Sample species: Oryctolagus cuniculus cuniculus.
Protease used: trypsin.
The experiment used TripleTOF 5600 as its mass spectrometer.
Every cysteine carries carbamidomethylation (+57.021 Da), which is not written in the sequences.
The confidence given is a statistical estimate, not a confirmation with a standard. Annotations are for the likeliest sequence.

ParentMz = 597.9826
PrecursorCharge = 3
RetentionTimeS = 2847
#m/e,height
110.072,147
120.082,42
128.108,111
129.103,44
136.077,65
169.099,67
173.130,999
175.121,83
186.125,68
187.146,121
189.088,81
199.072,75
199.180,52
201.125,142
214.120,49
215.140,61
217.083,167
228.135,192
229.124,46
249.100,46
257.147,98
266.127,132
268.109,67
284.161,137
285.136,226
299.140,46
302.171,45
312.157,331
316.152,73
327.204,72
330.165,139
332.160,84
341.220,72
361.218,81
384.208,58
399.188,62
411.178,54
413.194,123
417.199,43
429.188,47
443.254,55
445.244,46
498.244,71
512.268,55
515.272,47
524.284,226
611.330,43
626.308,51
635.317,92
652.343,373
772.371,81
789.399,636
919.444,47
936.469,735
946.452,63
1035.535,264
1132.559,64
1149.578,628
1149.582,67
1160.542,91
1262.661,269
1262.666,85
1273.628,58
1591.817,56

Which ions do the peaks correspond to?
[(175.121, "y1"), (361.218, "y3"), (524.284, "y4"), (652.343, "y5"), (789.399, "y6"), (936.469, "y7"), (1035.535, "y8"), (1149.582, "y9"), (1262.666, "y10"), (1591.817, "y13"), (201.125, "b2"), (316.152, "b3"), (417.199, "b4"), (635.317, "y5-NH3"), (772.371, "y6-NH3"), (919.444, "y7-NH3"), (1132.559, "y9-NH3"), (399.188, "b4-H2O"), (512.268, "b5-H2O"), (173.130, "a2"), (186.125, "internal NV-CO"), (187.146, "internal TI-CO"), (189.088, "internal DT-CO"), (199.072, "internal DT-H2O"), (214.120, "internal NV"), (215.140, "internal TI"), (217.083, "internal DT"), (228.135, "internal IN"), (266.127, "internal HQ"), (285.136, "internal FH"), (312.157, "internal IDT-H2O"), (327.204, "internal INV"), (330.165, "internal IDT"), (341.220, "internal IIN"), (413.194, "internal FHQ"), (429.188, "internal HQY"), (443.254, "internal IDTI"), (498.244, "internal NVFH"), (110.072, "immonium H"), (120.082, "immonium F"), (136.077, "immonium Y")]

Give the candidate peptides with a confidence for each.
SIDTIINVFHQYSVR
Probability correct: 99%

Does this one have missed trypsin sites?
No missed cleavages.

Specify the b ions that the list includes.
b2, b3 and b4.

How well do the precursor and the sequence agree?
The m/z calculates to 597.9845, so the error is -3.1 ppm.